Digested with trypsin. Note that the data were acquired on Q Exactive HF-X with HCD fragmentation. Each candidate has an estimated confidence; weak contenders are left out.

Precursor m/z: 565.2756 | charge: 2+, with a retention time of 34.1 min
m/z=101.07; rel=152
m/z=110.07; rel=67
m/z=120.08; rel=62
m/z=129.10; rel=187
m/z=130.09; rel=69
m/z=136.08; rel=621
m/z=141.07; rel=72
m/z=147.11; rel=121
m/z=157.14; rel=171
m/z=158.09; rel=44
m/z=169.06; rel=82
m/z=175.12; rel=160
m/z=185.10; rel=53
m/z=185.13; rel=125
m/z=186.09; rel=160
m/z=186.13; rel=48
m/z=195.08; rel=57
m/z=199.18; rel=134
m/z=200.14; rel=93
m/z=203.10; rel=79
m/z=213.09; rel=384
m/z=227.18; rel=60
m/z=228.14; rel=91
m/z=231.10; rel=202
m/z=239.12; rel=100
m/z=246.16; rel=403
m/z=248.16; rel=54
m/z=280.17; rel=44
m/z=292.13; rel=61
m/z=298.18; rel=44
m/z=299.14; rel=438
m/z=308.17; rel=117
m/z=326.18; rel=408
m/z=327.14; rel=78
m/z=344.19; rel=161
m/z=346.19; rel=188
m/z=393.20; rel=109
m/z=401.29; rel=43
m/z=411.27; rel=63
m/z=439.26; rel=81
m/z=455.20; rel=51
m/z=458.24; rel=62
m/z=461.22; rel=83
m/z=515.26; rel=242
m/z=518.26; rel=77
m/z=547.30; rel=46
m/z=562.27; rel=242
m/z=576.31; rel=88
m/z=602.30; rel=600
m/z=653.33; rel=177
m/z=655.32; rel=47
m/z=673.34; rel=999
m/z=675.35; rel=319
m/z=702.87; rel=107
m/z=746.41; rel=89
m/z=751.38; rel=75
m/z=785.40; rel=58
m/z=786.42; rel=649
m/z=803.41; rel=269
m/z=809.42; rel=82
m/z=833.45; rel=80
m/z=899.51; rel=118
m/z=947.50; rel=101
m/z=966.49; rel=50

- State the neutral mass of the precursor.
  Neutral mass: 1128.537 Da; formula: (m/z − 1.00728) × 2.

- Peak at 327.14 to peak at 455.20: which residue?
  A difference of 128.06 is observed; it matches glutamine (Q), residue mass 128.06.

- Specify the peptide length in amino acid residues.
  The peptide is 9 residues long.

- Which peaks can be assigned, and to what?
  175.12 -> y1 +R; 346.19 -> y3 +NG; 461.22 -> y4 +D; 562.27 -> y5 +T; 675.35 -> y6 +L; 803.41 -> y7 +Q; 327.14 -> b2 +YY; 455.20 -> b3 +Q; 158.09 -> y1-NH3; 785.40 -> y7-H2O; 393.20 -> y7-H2O 2+; 299.14 -> a2; 101.07 -> imm(Q); 136.08 -> imm(Y)

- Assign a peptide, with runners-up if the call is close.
  1. YYQLTDNGR (prob. 0.99)
Likely interfering peptide: ETIIASGPDAR (2+), giving 231.10 -> b2; 246.16 -> y2; 344.19 -> b3; 458.24 -> y4; 515.26 -> y5; 602.30 -> y6; 673.34 -> y7; 786.42 -> y8; 899.51 -> y9